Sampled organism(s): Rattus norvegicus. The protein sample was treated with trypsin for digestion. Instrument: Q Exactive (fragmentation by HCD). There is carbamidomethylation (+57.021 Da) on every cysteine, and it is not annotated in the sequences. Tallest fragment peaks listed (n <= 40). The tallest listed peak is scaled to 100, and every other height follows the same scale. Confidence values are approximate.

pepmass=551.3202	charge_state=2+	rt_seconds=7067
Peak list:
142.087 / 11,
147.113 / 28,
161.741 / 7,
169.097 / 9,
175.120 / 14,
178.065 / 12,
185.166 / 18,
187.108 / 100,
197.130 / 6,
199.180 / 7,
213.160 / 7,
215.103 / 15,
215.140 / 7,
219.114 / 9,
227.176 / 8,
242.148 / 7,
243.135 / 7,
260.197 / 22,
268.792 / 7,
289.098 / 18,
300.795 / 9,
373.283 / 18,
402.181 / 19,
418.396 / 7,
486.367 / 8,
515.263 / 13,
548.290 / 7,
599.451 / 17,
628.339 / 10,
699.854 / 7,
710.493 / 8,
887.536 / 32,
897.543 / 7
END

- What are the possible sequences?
  DVCQLLILK
Reliability: near certain

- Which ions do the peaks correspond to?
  {"a2": 187.108, "y7": 887.536, "y1": 147.113, "y2": 260.197, "int(CQL)": 402.181, "int(CQ)": 289.098, "y3": 373.283, "y5": 599.451, "b2": 215.103, "int(CQLL)": 515.263, "y4": 486.367, "int(LL)": 227.176, "y6-NH3": 710.493, "int(LL-CO)": 199.180}

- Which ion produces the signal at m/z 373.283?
  m/z 373.283 = y3; the last 3 residues (ILK), charge 1+.

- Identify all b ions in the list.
  b2.

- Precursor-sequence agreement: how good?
  The m/z should be 551.3205 in theory, so the error is -0.5 ppm.

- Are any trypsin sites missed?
  No site was missed.